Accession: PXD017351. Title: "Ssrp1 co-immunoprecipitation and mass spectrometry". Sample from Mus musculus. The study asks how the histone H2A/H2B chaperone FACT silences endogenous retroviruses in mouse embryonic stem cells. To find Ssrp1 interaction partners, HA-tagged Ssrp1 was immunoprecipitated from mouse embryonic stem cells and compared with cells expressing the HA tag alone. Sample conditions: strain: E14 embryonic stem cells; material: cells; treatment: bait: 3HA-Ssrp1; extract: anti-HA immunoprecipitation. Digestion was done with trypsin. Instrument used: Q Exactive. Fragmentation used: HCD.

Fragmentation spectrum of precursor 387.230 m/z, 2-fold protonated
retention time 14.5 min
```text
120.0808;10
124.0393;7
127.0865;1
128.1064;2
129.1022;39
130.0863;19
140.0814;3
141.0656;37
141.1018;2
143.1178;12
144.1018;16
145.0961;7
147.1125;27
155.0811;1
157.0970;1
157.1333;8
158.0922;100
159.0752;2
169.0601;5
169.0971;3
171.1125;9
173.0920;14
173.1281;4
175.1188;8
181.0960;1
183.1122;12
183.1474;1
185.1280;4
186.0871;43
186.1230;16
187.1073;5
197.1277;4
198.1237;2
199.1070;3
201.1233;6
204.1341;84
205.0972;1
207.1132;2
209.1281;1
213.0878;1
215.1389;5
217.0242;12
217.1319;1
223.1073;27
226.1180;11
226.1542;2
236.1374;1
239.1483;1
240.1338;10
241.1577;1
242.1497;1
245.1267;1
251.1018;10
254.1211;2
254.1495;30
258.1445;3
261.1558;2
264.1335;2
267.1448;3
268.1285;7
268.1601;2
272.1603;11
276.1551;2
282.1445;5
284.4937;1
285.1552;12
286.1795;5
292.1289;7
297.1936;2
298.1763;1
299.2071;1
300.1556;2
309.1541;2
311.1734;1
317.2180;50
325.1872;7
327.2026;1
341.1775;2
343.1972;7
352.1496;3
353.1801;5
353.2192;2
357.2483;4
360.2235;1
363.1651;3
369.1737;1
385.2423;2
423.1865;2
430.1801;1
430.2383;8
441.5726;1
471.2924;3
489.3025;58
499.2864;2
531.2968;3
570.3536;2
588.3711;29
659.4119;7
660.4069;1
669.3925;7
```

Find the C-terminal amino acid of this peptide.
Lysine, i.e. K.

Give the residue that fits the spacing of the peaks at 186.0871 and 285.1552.
The spacing comes out at 99.0681. That corresponds to valine (V), residue mass 99.0684.

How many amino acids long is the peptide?
7 amino acid residues.

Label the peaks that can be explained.
147.1125 = y1+; 489.3025 = y4+; 588.3711 = y5+; 659.4119 = y6+; 186.0871 = b2+; 285.1552 = b3+; 499.2864 = b5+; 129.1022 = y1-H2O+; 130.0863 = y1-NH3+; 258.1445 = y2-NH3+; 471.2924 = y4-H2O+; 286.1795 = y5-NH3++; 169.0601 = b2-NH3+; 267.1448 = b3-H2O+; 268.1285 = b3-NH3+; 158.0922 = a2+; 325.1872 = int(LTQ-H2O); 343.1972 = int(LTQ); 385.2423 = int(AVLT)

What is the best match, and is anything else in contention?
NAVLTQK
Confidence: 95%

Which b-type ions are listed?
b2, b3 and b5.

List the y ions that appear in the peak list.
y1, y4, y5 and y6.

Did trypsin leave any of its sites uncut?
No missed sites.

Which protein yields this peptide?
Protocadherin Fat 3 (Fat3, Q8BNA6), residues 3674 to 3680.